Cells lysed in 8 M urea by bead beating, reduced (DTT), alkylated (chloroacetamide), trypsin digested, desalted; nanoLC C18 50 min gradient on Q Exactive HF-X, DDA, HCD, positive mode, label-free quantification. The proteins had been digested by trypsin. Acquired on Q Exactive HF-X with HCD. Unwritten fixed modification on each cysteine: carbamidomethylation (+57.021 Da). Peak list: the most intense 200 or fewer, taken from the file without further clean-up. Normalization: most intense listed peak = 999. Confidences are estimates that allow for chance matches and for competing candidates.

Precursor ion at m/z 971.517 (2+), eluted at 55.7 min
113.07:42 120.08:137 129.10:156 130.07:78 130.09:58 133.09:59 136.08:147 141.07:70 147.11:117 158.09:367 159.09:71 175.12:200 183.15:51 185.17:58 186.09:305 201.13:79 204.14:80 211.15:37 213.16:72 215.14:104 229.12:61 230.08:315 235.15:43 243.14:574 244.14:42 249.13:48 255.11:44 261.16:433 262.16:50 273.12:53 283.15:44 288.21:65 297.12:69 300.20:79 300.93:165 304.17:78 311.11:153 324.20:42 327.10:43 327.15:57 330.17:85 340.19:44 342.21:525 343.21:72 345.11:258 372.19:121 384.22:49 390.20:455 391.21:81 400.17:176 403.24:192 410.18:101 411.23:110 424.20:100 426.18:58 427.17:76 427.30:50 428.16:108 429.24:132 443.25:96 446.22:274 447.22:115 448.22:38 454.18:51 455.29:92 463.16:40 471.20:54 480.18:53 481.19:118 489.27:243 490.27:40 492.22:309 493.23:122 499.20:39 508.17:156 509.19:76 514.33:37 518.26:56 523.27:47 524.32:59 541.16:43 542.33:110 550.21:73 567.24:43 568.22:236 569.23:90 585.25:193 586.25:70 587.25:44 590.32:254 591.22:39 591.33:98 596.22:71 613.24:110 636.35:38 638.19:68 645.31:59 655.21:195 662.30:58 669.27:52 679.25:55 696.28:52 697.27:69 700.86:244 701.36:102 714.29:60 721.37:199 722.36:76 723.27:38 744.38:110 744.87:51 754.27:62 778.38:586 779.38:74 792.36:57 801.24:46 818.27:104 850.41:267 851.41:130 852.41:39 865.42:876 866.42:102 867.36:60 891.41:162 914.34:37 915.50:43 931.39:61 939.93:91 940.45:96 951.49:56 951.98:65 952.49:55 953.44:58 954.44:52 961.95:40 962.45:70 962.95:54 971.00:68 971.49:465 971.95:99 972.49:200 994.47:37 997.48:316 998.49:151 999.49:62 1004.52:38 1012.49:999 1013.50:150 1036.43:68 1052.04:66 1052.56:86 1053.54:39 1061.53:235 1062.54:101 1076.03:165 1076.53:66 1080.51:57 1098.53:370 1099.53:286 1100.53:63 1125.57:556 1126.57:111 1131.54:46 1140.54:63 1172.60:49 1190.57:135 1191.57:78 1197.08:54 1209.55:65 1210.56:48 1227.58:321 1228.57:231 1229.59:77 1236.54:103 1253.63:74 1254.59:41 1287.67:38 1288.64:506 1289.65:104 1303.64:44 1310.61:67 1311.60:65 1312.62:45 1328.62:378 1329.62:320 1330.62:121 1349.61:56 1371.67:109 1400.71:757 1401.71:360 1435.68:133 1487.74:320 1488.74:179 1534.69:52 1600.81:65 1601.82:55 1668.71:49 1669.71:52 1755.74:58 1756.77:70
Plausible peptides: {"LEVLSPIEGITQEEQEK": "99%"}
Modifications: none
Monoisotopic mass: 1940.9943 Da
Explained intensity: 19%
Backbone bonds with an ion: 9 of 16
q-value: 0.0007
Annotation: 129.10 -> y1-H2O | 130.09 -> y1-NH3 | 147.11 -> y1 | 215.14 -> a2 | 243.14 -> b2 | 244.14 -> b2 isotope | 324.20 -> b3-H2O | 342.21 -> b3 | 343.21 -> b3 isotope | 427.30 -> a4 | 455.29 -> b4 | 514.33 -> a5 | 524.32 -> b5-H2O | 542.33 -> b5 | 662.30 -> y5 | 700.86 -> y12 2+ | 701.36 -> y12 2+ isotope | 744.38 -> y13 2+ | 744.87 -> y13 2+ isotope | 891.41 -> y7 | 1061.53 -> y9 | 1062.54 -> y9 isotope | 1190.57 -> y10 | 1191.57 -> y10 isotope | 1400.71 -> y12 | 1401.71 -> y12 isotope | 1487.74 -> y13 | 1488.74 -> y13 isotope
Probable co-eluting peptide: NDDYM[+15.9949]YLFSPYDVER (2+), giving 175.12 -> y1 | 230.08 -> b2 | 304.17 -> y2 | 345.11 -> b3 | 403.24 -> y3 | 508.17 -> b4 | 518.26 -> y4 | 655.21 -> b5 | 778.38 -> y6 | 818.27 -> b6 | 865.42 -> y7 | 1012.49 -> y8 | 1125.57 -> y9 | 1288.64 -> y10 | 1435.68 -> y11